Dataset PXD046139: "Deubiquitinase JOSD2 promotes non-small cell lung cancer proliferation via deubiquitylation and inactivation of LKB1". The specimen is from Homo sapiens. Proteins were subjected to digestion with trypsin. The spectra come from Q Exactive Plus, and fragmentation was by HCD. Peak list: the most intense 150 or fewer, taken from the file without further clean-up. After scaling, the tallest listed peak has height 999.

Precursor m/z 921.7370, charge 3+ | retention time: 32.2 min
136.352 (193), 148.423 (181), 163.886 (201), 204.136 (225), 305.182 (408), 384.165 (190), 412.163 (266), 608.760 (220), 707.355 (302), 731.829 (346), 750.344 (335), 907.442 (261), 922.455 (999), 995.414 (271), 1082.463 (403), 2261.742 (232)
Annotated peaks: y2 +GK at 204.14; y3 +T at 305.18; y7 at 750.34; y9 +NM at 995.41; y10 +S at 1082.46; b3 +(pyro)-QYH at 412.16; b6 +PVV at 707.36; b8 +EA at 907.44; b13-18^2 at 731.83; a3 at 384.17
Putative peptide: (pyro)-QYHPVVEATQNTESNSNMDC(cam)GLTGK [very likely]
Formula: C113H175N33O44S2
Error: -0.7 ppm
Share of listed intensity explained: 60%
Bond coverage: 8 of 24
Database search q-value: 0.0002
From protein: Lysine-specific demethylase 9 (RSBN1, Q5VWQ0)
Taxon: Homo sapiens
Neutral mass: 2762.189 Da
Order not fixed by the main ion series: Q1-H3, P4-V6, E7-A8, T9-N15, N17-M18, D19-L22, G24-K25